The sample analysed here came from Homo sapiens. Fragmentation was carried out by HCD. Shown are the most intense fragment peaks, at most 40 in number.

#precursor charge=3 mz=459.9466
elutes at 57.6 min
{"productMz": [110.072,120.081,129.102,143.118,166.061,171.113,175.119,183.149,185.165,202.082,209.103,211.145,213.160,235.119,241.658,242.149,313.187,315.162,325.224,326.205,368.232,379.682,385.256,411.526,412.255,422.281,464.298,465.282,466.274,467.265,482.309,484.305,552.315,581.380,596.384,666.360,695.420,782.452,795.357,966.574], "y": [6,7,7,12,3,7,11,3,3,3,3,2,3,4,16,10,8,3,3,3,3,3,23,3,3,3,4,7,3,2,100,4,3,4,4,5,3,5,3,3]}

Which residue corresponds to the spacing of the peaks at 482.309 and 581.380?
The peaks are 99.071 apart, matching valine (V) with residue mass 99.068.

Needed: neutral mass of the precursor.
1376.818 Da, obtained as 3 × (m/z − 1.00728).

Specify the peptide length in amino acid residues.
13 residues in total.

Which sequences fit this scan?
{"AVLQALSNVPPLR": "99%"}

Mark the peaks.
175.12 [y1]; 385.26 [y3]; 482.31 [y4]; 241.66 [y4 2+]; 581.38 [y5]; 695.42 [y6]; 782.45 [y7]; 966.57 [y9]; 171.11 [b2]; 412.26 [b4]; 368.23 [y3-NH3]; 464.30 [y4-H2O]; 465.28 [b5-H2O]; 143.12 [a2]; 183.15 [PL-CO internal]; 185.17 [VL-CO internal]; 202.08 [SN internal]; 211.15 [PL internal]; 213.16 [VL internal]; 242.15 [LQ internal]; 313.19 [LQA internal]

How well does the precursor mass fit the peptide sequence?
Using the theoretical m/z of 459.9453, one obtains an error of +2.9 ppm.

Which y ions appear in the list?
y1, y3, y4, y5, y6, y7 and y9.

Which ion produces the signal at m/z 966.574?
Peak at m/z 966.574, assigned y9: the last 9 residues (ALSNVPPLR), charge 1+.